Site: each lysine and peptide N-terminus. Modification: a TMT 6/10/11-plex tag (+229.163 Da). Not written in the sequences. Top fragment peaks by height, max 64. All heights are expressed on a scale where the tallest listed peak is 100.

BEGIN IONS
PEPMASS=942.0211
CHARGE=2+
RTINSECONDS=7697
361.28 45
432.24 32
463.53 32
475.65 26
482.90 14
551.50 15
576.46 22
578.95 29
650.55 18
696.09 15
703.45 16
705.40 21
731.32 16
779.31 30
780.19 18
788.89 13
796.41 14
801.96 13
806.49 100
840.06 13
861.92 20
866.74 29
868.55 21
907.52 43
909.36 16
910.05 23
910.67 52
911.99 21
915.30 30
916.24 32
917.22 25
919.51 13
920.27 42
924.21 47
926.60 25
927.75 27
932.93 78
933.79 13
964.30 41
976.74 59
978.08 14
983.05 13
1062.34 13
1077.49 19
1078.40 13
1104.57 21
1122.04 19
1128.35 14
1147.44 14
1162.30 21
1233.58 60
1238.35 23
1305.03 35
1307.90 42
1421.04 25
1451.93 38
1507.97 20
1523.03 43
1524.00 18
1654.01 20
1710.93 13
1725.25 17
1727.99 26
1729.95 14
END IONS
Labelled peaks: 463.53 (y2); 576.46 (y3); 705.40 (y4); 806.49 (y5); 919.51 (y6); 976.74 (y7); 1104.57 (y8); 1233.58 (y9); 1305.03 (y10); 1451.93 (y11); 1523.03 (y12); 361.28 (b1); 432.24 (b2); 650.55 (b4); 779.31 (b5); 907.52 (b6); 964.30 (b7); 1077.49 (b8); 1307.90 (b10); 1421.04 (b11); 1507.97 (b12); 551.50 (a3); 932.93 (parent-H2O(2+)); 780.19 (b5 iso1); 1078.40 (b8 iso1); 1524.00 (y12 iso1)
Call: MAFAEQGITELSK
Conf.: high
Precursor error: +0.0 ppm | Bond coverage: 12 of 12 | Measured neutral mass: 1882.028 Da | Order not fixed by the main ion series: none

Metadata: The digest was prepared with trypsin. MS instrument: Orbitrap Fusion Lumos | fragmentation: CID. Fragment masses are of low resolution, good to about 0.5 m/z.